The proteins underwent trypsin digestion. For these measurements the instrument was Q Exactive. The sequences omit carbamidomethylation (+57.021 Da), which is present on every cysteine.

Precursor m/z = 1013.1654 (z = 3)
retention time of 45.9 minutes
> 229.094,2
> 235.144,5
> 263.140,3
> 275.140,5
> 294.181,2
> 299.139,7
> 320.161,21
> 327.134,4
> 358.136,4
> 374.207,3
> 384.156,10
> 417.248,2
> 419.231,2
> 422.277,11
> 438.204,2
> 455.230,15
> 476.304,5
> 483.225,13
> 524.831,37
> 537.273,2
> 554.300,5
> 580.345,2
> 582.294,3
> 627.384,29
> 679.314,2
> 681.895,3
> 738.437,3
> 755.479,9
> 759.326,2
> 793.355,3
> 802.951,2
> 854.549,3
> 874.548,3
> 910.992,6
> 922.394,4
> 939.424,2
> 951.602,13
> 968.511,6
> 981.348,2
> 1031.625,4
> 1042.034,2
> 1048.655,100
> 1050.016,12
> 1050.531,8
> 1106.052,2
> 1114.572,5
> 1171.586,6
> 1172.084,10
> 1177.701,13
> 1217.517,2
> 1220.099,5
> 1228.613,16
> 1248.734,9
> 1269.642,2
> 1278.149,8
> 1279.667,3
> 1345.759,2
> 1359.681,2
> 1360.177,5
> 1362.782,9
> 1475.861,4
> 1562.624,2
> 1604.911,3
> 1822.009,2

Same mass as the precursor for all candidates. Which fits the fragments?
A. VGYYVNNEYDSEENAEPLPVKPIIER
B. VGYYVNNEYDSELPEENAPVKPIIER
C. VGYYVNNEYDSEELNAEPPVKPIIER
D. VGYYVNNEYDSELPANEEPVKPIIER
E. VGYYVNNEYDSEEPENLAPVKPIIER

C
In terms of matched b and y ions, the counts are 24 for A, 21 for B, 29 for C, 21 for D and 24 for E.

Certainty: near certain, 99%
Fragment annotation:
mz,ion
417.248,y3
627.384,y5
755.479,y6
854.549,y7
951.602,y8
476.304,y8^2+
1048.655,y9
524.831,y9^2+
1177.701,y10
1248.734,y11
1362.782,y12
681.895,y12^2+
1475.861,y13
738.437,y13^2+
1604.911,y14
802.951,y14^2+
910.992,y16^2+
968.511,y17^2+
1114.572,y19^2+
1171.586,y20^2+
1228.613,y21^2+
1278.149,y22^2+
1359.681,y23^2+
320.161,b3
483.225,b4
582.294,b5
939.424,b8
1217.517,b10
1562.624,b13
1031.625,y9-17
580.345,y10-18^2+
1345.759,y12-17
1106.052,y19-17^2+
1220.099,y21-17^2+
1269.642,y22-17^2+
679.314,b6-17
793.355,b7-17
922.394,b8-17
455.230,a4
554.300,a5
229.094,NN internal
235.144,YV-28 internal
263.140,YV internal
294.181,PPV internal
299.139,YY-28 internal
327.134,YY internal
358.136,NNE internal
384.156,GYY internal
422.277,PPVK internal
1172.084,y20^2+ M+1
1360.177,y23^2+ M+1